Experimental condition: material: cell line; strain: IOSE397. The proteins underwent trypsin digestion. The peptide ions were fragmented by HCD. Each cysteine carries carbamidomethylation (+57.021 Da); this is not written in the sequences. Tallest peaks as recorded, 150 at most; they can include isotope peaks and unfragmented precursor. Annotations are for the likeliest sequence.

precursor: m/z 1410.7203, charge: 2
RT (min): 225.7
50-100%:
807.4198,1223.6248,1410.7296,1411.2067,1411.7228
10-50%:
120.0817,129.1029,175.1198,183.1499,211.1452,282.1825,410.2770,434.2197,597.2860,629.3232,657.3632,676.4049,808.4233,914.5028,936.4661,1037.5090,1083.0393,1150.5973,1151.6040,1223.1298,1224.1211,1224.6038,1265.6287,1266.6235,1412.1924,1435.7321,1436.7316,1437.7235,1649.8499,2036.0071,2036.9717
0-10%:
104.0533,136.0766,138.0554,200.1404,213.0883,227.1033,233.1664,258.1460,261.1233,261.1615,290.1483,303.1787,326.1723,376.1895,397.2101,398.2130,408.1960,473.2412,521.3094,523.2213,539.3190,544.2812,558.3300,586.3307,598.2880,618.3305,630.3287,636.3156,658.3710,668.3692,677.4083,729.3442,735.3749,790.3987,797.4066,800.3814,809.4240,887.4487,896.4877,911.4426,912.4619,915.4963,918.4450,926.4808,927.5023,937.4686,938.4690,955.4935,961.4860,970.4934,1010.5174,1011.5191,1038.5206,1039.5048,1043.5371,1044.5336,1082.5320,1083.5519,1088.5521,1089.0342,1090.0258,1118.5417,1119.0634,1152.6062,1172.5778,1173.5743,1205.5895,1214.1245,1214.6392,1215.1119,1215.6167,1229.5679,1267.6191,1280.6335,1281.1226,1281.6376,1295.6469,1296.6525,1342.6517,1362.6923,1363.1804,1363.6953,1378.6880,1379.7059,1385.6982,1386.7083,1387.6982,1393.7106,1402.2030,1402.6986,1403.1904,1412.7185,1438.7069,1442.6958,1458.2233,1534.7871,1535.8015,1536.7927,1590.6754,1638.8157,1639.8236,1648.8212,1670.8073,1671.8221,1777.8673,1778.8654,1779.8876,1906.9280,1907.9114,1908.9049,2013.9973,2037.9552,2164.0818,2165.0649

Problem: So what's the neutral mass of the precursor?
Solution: Evaluating 2 × (m/z − 1.00728) gives 2819.426 Da.

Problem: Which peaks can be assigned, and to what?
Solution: y1 +R at 175.1198, y2 +Q at 303.1787, y3 +M at 434.2197, y4 +Y at 597.2860, y6 +PL at 807.4198, y7 +E at 936.4661, y8 +T at 1037.5090, y9 +I at 1150.5973, y10 +D at 1265.6287, y11 +I at 1378.6880, y12 +G at 1435.7321, y13 +V at 1534.7871, y14 +N at 1648.8212, y15 +E at 1777.8673, y16 +E at 1906.9280, y17 +E at 2036.0071, y18 +K at 2164.0818, y18 2+ at 1082.5320, y21 2+ +PLA at 1223.1298, y22 2+ +D at 1280.6335, b2 +FI at 261.1615, b3 +D at 376.1895, b4 +P at 473.2412, b5 +L at 586.3307, b6 +A at 657.3632, b8 +KE at 914.5028, b9 +E at 1043.5371, b10 +E at 1172.5778, b12 +NV at 1385.6982, b13 +G at 1442.6958, b15 +ID at 1670.8073, b18 +ITE at 2013.9973, y6-NH3 at 790.3987, y7-H2O at 918.4450, y21-H2O 2+ at 1214.1245, b8-H2O at 896.4877, a2 at 233.1664, a5 at 558.3300, prec-NH3 2+ at 1402.2030, int. PL-CO at 183.1499, int. AK at 200.1404, int. PL at 211.1452, int. DP at 213.0883, int. EP at 227.1033, int. KE at 258.1460, int. PLA at 282.1825, int. IDP at 326.1723, int. DPLA at 397.2101, int. LYM at 408.1960, int. PLAK at 410.2770, int. PLAKE at 539.3190, M immonium at 104.0533, F immonium at 120.0817, Y immonium at 136.0766, int. DPLA isotope at 398.2130, y4 isotope at 598.2880, b6 isotope at 658.3710, y6 isotope at 808.4233, y6 2nd isotope at 809.4240, y7 isotope at 937.4686, y7 2nd isotope at 938.4690, y8 isotope at 1038.5206, b9 isotope at 1044.5336, y18 2+ isotope at 1083.0393, y9 isotope at 1151.6040, y9 2nd isotope at 1152.6062, b10 isotope at 1173.5743, y21 2+ isotope at 1223.6248, y21 2+ 2nd isotope at 1224.1211, y10 isotope at 1266.6235, y10 2nd isotope at 1267.6191, b12 isotope at 1386.7083, prec-NH3 2+ isotope at 1402.6986, prec-NH3 2+ 2nd isotope at 1403.1904, y12 isotope at 1436.7316, y12 2nd isotope at 1437.7235, y13 isotope at 1535.8015, y13 2nd isotope at 1536.7927, b15 isotope at 1671.8221, y15 isotope at 1778.8654

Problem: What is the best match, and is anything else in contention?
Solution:
* FIDPLAKEEENVGIDITEPLYMQR, very high

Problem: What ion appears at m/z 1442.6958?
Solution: m/z 1442.6958, ion b13, the first 13 residues (FIDPLAKEEENVG), charge 1+.

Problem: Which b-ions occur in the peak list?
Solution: b2, b3, b4, b5, b6, b8, b9, b10, b12, b13, b15 and b18.